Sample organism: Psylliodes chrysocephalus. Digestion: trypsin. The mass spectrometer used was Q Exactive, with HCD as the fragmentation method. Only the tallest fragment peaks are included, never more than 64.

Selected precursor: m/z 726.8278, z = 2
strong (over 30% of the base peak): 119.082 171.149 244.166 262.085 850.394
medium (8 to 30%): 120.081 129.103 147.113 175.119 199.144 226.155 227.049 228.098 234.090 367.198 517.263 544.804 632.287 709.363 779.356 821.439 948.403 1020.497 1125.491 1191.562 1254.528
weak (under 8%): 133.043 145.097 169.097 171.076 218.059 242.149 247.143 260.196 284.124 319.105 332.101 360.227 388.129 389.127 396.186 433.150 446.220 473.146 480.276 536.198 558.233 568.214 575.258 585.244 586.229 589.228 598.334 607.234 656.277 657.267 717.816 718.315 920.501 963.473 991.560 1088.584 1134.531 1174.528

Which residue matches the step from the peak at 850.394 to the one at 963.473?
Spacing 113.079 -> leucine or isoleucine (L/I), residue mass 113.084.

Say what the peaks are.
y1 147.113; y2 244.166; y4 446.220; y5 517.263; y6 632.287; y7 779.356; y8 850.394; y9 963.473; y10 1020.497; y11 1134.531; y12 1191.562; b2 262.085; b3 319.105; b4 433.150; y1-H2O 129.103; y2-H2O 226.155; y12-NH3 1174.528; b5-NH3 473.146; b6-H2O 585.244; b6-NH3 586.229; b7-H2O 656.277; b7-NH3 657.267; a2 234.090; p-H2O^2 717.816; p-NH3^2 718.315; int. C[Carbamidomethyl]G 218.059; int. GLA 242.149; int. C[Carbamidomethyl]GN 332.101; int. DASD 389.127; immonium F 120.081; immonium C(cam) 133.043

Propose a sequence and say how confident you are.
TC[Carbamidomethyl]GNGLAFDASDPK
ID confidence: 99%